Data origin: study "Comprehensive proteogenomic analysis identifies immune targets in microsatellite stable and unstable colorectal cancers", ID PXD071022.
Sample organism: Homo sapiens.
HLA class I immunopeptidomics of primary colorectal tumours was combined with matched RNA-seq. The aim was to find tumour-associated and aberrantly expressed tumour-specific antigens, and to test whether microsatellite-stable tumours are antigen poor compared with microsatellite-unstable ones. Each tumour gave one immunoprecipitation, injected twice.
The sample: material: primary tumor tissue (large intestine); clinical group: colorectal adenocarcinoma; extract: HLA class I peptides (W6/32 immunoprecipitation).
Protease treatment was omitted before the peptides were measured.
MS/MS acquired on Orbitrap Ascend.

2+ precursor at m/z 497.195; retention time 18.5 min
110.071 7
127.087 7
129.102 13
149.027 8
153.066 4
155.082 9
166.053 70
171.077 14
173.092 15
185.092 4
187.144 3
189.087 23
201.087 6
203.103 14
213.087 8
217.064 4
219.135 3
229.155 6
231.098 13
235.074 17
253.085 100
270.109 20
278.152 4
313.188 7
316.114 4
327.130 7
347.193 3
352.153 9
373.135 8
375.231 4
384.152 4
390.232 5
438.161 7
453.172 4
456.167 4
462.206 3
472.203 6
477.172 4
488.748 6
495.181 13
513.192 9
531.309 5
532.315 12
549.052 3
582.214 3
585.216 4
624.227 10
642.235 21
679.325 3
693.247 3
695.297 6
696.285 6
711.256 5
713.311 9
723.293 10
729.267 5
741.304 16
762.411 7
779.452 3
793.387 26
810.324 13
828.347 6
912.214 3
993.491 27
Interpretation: GPDGGEEVSM(ox) (firm)
PTMs: oxidation on M10
Chemical formula: C38H60N10O19S
Monoisotopic mass: 992.3757 Da
Matched intensity: 59%
Bonds covered: 8 of 9
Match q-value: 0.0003
From protein: Kinesin light chain 1 (KLC1, Q07866)
Position in protein: 535-544
Neutral mass: 992.375 Da
Stretches of unproven order: G1-P2
Peak annotations:
127.087 a(2)
155.082 b(2)
166.053 y(1)
185.092 internal-PD-CO
189.087 y(2)-CH4SO
213.087 internal-PD
235.074 y(2)-H2O
253.085 y(2)
270.109 b(3)
316.114 internal-GEE
327.130 b(4)
352.153 y(3)
373.135 internal-GGEE
384.152 b(5)
495.181 b(6)-H2O
513.192 b(6)
585.216 internal-PDGGEE
624.227 b(7)-H2O
642.235 b(7)
713.311 a(8)
723.293 b(8)-H2O
741.304 b(8)
810.324 b(9)-H2O
828.347 b(9)